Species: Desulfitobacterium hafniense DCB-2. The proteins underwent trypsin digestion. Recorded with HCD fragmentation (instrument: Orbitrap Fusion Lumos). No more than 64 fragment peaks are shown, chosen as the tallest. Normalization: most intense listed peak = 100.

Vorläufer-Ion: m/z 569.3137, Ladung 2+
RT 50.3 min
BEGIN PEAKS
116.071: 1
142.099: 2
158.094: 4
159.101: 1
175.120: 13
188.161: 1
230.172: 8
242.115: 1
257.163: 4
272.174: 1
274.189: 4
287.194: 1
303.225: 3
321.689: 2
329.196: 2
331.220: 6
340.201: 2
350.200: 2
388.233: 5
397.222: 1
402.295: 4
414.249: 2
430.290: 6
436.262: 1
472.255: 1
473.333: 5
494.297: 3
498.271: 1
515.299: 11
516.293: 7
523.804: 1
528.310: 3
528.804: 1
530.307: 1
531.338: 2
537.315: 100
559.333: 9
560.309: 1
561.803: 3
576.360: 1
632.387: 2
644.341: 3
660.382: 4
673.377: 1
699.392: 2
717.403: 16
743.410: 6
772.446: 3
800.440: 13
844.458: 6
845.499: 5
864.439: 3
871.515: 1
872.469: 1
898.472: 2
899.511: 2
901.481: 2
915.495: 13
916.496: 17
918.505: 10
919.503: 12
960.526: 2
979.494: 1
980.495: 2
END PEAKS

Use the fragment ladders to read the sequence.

For precursor m/z 569.3137 and charge 2+: neutral mass 1136.613 Da.

b ladder as read from the N-terminus, with a proton (1.007) as the base:
b1 331.220: +330.213 = T with the terminal +229.16
b2 430.290: +99.070 = V
b3 559.333: +129.043 = E
b4 660.382: +101.049 = T
b5 717.403: +57.021 = G
b6 864.439: +147.036 = M(+15.99)
From the end of the b ladder to the whole peptide (MH+, less water): 255.17 = perhaps R + V (order unknown)

Combined: (tmt)-TVETGM(ox)<gap 255.17>. These steps give only the mass of each gap.

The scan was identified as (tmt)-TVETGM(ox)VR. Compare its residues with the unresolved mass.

VR weighs 255.170, for the gap of 255.17.
The whole peptide comes to 1136.606 Da, against 1136.613 measured.

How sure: confident
Matched peaks: 158.094 y1-NH3 | 175.120 y1 | 230.172 intact tag | 257.163 y2-NH3 | 274.189 y2 | 303.225 a1 | 331.220 b1 | 402.295 a2 | 414.249 y4-CH4SO | 430.290 b2 | 515.299 y5-CH4SO | 531.338 a3 | 537.315 precursor-CH4SO++ | 559.333 b3 | 560.309 precursor-H2O++ | 632.387 a4 | 644.341 y6-CH4SO | 660.382 b4 | 699.392 b5-H2O | 717.403 b5 | 743.410 y7-CH4SO | 800.440 b6-CH4SO | 864.439 b6 | 899.511 b7-CH4SO